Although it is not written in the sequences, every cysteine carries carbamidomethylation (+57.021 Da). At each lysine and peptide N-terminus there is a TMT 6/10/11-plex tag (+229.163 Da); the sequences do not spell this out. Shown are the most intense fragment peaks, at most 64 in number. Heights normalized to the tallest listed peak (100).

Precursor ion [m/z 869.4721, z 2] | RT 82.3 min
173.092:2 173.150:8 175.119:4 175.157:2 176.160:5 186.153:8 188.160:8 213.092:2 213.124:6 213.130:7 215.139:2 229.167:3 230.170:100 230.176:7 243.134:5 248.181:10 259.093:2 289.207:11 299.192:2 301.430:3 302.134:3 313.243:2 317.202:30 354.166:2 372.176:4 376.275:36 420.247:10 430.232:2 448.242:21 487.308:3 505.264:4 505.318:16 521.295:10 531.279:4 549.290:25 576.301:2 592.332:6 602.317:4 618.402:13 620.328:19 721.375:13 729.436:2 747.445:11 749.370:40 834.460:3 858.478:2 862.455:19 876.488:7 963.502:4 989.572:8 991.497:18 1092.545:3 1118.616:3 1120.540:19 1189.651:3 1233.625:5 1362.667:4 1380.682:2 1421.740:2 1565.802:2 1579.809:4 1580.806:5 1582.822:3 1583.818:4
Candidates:
- SMTAELEELEK 99%
Modified residues: only the fixed ones; Calculated monoisotopic mass: 1736.9272 Da; Bonds covered: 10 of 10; Residues whose order the peaks leave open: none
Marked peaks:
230.170: intact tag
749.370: b5
376.275: y1
317.202: b1
549.290: b3
448.242: b2
1120.540: b8
862.455: b6
620.328: b4
991.497: b7
505.318: y2
721.375: a5
618.402: y3
289.207: a1
747.445: y4
420.247: a2
521.295: a3
989.572: y6
876.488: y5
592.332: a4
243.134: EL internal
1233.625: b9
963.502: a7
372.176: ELE internal
602.317: b4-H2O
1362.667: b10
531.279: b3-H2O
1189.651: y8
1092.545: a8
1118.616: y7
302.134: TAE internal
487.308: y2-H2O
834.460: a6
215.139: EL-CO internal
259.093: EE internal
729.436: y4-H2O
1421.740: y10
173.092: TA internal
858.478: y5-H2O
430.232: b2-H2O
354.166: ELE-H2O internal

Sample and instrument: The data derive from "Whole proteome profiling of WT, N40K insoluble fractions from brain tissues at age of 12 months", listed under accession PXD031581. The sample originates from Mus musculus. The sample: run type: fraction series; material: hippocampus; time: 12 months of age; extract: RIPA-insoluble fraction (8 M urea, 2% SDS); tmt mix: wild type and N40K transgenic; fraction: 30. Enzyme used for proteolysis: trypsin. Acquired on Q Exactive HF with HCD.